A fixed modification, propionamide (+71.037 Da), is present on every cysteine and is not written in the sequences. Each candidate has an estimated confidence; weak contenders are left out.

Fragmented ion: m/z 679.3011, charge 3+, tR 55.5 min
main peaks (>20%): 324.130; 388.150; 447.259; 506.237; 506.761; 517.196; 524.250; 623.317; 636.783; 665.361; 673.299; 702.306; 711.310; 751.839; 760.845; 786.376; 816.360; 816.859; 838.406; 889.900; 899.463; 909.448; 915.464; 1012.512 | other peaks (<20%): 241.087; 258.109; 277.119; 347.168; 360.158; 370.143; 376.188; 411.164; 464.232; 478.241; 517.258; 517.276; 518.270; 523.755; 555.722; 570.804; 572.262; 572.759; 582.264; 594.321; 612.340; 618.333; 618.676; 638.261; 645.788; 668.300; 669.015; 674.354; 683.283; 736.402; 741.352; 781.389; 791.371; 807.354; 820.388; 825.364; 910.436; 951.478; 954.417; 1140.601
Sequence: unassigned
Precursor neutral mass: 2034.881 Da

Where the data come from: Sample source (organism): Homo sapiens. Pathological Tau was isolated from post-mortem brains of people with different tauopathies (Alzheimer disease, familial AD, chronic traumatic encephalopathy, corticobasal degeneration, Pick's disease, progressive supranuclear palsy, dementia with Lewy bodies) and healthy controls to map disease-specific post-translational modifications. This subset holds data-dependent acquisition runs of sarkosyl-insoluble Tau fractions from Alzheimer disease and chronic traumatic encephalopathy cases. Proteolysis: trypsin. Analysis was carried out on timsTOF Pro.